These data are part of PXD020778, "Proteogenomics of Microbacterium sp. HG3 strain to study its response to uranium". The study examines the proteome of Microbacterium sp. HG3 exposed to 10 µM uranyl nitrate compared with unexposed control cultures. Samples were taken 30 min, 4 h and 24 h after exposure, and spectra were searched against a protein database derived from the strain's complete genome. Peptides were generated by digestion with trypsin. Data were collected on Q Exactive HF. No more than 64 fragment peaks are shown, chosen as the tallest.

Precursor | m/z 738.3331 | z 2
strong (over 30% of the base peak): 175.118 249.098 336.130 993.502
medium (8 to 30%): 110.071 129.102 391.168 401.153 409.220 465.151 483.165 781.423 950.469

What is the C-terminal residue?
The residue is arginine (R).

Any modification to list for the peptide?
Yes, record cyclisation to pyroglutamate on the N-terminus and oxidation on M4.

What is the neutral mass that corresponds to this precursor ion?
1474.652 Da [(m/z − 1.00728) × 2].

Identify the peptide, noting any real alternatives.
[Gln->pyro-Glu]-QHSM[Oxidation]PDASTIYAR
Reliability: 0.99

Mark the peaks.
[(110.071, "H immonium"), (175.118, "y1"), (249.098, "b2"), (336.130, "b3"), (409.220, "y3"), (465.151, "b4-H2O"), (483.165, "b4"), (781.423, "y7"), (993.502, "y9")]

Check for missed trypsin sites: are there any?
No missed cleavages.

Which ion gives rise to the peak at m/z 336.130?
The peak at m/z 336.130 comes from b3, that is, the first 3 residues (QHS), charge 1+.

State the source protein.
HtaA domain-containing protein (NMQ05_02035, A0ACD4B7G2, Microbacterium maritypicum), residues 731 to 743 (other genes whose proteins hold it: 1).

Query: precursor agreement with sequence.
Compared with the calculated m/z (738.3328), the error amounts to +0.4 ppm.